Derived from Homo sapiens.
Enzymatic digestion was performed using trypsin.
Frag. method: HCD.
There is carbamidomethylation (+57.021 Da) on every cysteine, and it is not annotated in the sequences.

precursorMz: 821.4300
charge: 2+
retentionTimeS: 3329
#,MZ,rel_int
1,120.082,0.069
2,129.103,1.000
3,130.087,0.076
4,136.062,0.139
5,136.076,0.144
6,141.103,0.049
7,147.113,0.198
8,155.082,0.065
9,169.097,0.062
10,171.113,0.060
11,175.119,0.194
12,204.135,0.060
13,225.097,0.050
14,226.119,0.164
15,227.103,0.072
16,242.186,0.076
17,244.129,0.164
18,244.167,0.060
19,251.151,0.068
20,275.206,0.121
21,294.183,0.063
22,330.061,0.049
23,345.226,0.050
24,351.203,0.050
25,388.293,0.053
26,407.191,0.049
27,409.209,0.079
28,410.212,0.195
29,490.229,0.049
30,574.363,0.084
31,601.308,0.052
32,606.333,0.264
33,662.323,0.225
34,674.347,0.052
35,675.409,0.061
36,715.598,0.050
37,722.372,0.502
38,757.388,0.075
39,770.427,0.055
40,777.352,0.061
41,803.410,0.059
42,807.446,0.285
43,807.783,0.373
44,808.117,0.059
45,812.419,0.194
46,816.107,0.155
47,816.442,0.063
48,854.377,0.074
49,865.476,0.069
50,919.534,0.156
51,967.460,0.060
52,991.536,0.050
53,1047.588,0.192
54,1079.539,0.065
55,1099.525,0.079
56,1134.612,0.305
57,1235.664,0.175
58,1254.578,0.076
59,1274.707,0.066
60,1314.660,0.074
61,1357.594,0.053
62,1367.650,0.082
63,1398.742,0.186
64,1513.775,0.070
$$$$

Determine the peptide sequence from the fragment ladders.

A neutral mass of 1640.845 Da follows from the precursor at m/z 821.4300 with charge 2+.

Stepping through the y ions from the C-terminus, beginning from water plus a proton (19.018):
y1 147.113: +128.095 = K
y2 275.206: +128.093 = K
y3 388.293: +113.087 = L/I
y? 574.363: +186.070 = a gap, perhaps W, or A + D, or E + G
y? 675.409: +101.046 = T
y? 919.534: +244.125 = a gap, perhaps F + P, or L/I + M
y? 1047.588: +128.054 = a gap, perhaps Q, or A + G
y? 1134.612: +87.024 = S
y? 1235.664: +101.052 = T
y? 1398.742: +163.078 = Y
y? 1513.775: +115.033 = D
Remainder from the last y ion to MH+: 128.08 = K

b series from the N-terminal end, starting value H+ (1.007):
b2 244.129: +243.122 = a gap, perhaps D + K, or R + S
b3 407.191: +163.062 = Y
b? 854.377: +447.186 = an unassigned stretch
b? 967.460: +113.083 = L/I
b? 1254.578: +287.118 = a gap, perhaps T + W
b? 1367.650: +113.072 = L/I
Last b ion to MH+ minus water: 256.19 = a mass that would fit K + K

b 854.377 plus y 919.534 differs from the neutral mass plus two protons by 131.05 = M

From these steps alone: KDYTS[128.054]MLT[186.070]LKK. Leu and Ile weigh the same, so both are written L.

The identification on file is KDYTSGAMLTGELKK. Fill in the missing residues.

128.054 Da is GA, whose residues add up to 128.059.
186.070 Da is GE, whose residues add up to 186.064.
Its calculated mass is 1640.844 Da, and the precursor gives 1640.845.

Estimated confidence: 0.99
Explained peaks:
129.103  y(1)-H2O
130.087  y(1)-NH3
136.076  immonium Y
147.113  y(1)
226.119  b(2)-H2O
227.103  b(2)-NH3
244.129  b(2)
275.206  y(2)
388.293  y(3)
407.191  b(3)
490.229  b(4)-H2O
574.363  y(5)
675.409  y(6)
757.388  y(14)²⁺
812.419  prec-H2O²⁺
854.377  b(8)
919.534  y(8)
967.460  b(9)
1047.588  y(10)
1134.612  y(11)
1235.664  y(12)
1254.578  b(12)
1367.650  b(13)
1398.742  y(13)
1513.775  y(14)